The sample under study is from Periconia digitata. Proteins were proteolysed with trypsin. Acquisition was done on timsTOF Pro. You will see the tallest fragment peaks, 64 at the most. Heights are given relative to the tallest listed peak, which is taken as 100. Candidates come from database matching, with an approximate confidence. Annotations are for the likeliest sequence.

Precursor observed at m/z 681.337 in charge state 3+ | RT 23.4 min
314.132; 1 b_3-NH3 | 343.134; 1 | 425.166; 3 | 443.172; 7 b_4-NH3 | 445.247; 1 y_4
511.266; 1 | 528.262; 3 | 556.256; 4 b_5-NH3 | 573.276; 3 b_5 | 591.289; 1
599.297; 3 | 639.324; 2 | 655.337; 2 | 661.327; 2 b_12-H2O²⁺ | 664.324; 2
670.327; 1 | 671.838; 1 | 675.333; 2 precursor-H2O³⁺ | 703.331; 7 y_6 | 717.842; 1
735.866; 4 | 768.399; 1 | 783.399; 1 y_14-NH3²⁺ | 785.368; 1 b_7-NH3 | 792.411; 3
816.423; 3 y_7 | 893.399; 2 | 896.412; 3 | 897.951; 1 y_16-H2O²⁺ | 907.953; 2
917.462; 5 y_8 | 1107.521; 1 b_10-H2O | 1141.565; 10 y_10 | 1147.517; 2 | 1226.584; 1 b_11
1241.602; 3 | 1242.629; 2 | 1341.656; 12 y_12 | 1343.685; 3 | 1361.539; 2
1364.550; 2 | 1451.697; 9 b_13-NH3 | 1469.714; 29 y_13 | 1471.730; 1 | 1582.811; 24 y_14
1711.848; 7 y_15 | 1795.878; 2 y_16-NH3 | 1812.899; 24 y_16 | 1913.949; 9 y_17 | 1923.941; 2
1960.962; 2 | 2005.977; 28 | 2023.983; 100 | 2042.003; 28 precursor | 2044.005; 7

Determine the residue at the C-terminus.
The residue is arginine (R).

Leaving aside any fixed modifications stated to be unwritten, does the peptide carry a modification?
No modification to report.

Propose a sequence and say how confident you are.
QTTEIQTVSHTIEENGVR
ID confidence: confident
Other possibilities: -

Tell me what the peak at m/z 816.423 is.
The ion y_7 accounts for m/z 816.423: the last 7 residues (IEENGVR), charge 1+.